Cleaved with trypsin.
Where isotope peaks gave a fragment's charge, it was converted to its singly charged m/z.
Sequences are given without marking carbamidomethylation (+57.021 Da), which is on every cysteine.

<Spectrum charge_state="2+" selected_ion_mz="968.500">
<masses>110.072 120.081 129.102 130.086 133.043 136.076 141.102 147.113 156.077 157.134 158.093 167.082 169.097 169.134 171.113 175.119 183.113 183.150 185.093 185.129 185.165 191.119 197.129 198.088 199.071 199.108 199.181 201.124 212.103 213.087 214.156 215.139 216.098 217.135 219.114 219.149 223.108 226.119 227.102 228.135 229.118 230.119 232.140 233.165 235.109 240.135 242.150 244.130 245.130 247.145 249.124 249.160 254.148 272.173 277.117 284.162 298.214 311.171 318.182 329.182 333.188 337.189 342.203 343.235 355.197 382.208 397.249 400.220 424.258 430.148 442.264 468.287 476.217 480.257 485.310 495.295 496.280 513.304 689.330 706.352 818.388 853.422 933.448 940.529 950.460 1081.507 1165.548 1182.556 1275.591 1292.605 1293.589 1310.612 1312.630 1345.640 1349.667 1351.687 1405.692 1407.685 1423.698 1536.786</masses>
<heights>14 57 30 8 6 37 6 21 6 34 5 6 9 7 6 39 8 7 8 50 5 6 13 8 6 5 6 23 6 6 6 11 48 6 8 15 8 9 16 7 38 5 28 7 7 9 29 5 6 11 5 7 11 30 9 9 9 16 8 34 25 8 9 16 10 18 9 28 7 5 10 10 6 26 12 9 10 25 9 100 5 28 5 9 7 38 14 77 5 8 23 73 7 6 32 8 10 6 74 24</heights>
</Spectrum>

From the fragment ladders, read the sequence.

Precursor neutral mass is 1934.985 Da (m/z 968.500, charge state 2+).

The y ladder begins at 19.018 (water plus a proton) and is read from the C-terminus:
y1 175.119: +156.101 = R
y2 232.140: +57.021 = G
y3 333.188: +101.048 = T
y4 480.257: +147.069 = F
y6 706.352: +226.095 = a gap, perhaps E + P
y7 853.422: +147.070 = F
y9 1081.507: +228.085 = a gap, perhaps M + P, or N + N
y10 1182.556: +101.049 = T
y11 1310.612: +128.056 = Q
y12 1423.698: +113.086 = L/I
y13 1536.786: +113.088 = L/I
Step from the last y ion to MH+: 399.21 = a stretch that the mass alone does not identify

b-ion ladder, read starting at the N-terminus, from a single proton (1.007):
b2 185.129: +184.122 = a gap, perhaps A + L/I
b4 400.220: +215.091 = a gap, perhaps N + T, or Q + S
b5 513.304: +113.084 = L/I

Sequence with mass gaps: [184.122 Da][215.091 Da]LLQT[228.085 Da]F[226.095 Da]FTGR. Leu and Ile weigh the same, so both are written L.

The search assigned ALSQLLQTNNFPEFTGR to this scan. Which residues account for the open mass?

- AL: calculated 184.121, observed 184.122
- SQ: calculated 215.091, observed 215.091
- NN: calculated 228.086, observed 228.085
- PE: calculated 226.095, observed 226.095
The whole peptide comes to 1934.985 Da, against 1934.985 measured.

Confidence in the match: 99%
Peak identities: y6 at 706.352; y10 at 1182.556; y12 at 1423.698; y11 at 1310.612; imm F at 120.081; b2 at 185.129; internal SQ at 216.098; y1 at 175.119; y9 at 1081.507; a2 at 157.134; internal LSQ at 329.182; internal QL at 242.150; y7 at 853.422; y2 at 232.140; b4 at 400.220; y4 at 480.257; y3 at 333.188; b5 at 513.304; y13 at 1536.786; y11-17 at 1293.589; internal LS at 201.124; b4-18 at 382.208; internal LSQ-18 at 311.171; internal PE at 227.102; a5 at 485.310; b3-18 at 254.148; b5-17 at 496.280; internal LSQL at 442.264; y12-18 at 1405.692; b5-18 at 495.295; y6-17 at 689.330; internal EF at 277.117; y11-18 at 1292.605; internal LS-18 at 183.113; internal SQ-18 at 198.088; internal FP-28 at 217.135; internal FP at 245.130; internal QL-28 at 214.156; internal PE-28 at 199.108; internal FT at 249.124; y1-17 at 158.093